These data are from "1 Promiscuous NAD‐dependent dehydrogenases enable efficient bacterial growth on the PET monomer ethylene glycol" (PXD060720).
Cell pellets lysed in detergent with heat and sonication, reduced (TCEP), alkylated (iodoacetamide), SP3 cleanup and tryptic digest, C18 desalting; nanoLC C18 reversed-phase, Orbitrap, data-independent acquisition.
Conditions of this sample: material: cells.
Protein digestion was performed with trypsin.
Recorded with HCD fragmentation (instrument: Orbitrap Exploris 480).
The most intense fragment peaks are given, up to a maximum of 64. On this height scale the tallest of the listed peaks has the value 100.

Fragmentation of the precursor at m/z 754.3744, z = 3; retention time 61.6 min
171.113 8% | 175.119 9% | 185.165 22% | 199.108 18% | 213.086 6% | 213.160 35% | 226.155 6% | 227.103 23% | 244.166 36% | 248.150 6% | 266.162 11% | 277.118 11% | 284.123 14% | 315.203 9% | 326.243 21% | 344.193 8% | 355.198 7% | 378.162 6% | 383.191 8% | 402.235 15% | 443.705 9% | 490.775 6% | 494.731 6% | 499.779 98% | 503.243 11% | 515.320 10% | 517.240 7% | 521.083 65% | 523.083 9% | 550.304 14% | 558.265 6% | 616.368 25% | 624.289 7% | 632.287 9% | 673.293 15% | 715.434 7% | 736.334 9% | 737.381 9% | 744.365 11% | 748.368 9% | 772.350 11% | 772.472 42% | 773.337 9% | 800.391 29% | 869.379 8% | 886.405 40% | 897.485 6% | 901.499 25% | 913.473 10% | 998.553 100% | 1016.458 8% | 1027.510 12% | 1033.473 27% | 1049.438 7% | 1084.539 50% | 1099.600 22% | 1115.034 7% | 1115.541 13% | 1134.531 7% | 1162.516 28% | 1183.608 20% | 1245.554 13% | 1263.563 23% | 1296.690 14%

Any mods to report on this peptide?
No modifications to list.

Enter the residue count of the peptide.
Its length is 21 residues.

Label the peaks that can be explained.
244.166 y2 +PK, 315.203 y3 +A, 402.235 y4 +S, 515.320 y5 +I, 616.368 y6 +T, 715.434 y7 +V, 901.499 y9 +EG, 998.553 y10 +P, 499.779 y10++, 1099.600 y11 +T, 550.304 y11++, 171.113 b2 +LG, 558.265 b5 +YSH, 673.293 b6 +D, 886.405 b8 +VN, 443.705 b8++, 1033.473 b9 +F, 517.240 b9++, 1162.516 b10 +E, 1263.563 b11 +T, 632.287 b11++, 226.155 y2-H2O, 490.775 y10-H2O++, 869.379 b8-NH3, 1245.554 b11-H2O, 736.334 b13-H2O++, 748.368 prec-H2O+++, 199.108 TP internal, 227.103 PE internal, 277.118 FE internal, 284.123 PEG internal, 383.191 PEGV internal

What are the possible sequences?
#1 LGYSHDVNFETPEGVTISAPK (99%)

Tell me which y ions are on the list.
y2, y3, y4, y5, y6, y7, y9, y10 and y11.

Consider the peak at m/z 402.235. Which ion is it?
At m/z 402.235: y4, corresponding to the last 4 residues (SAPK), charge 1+.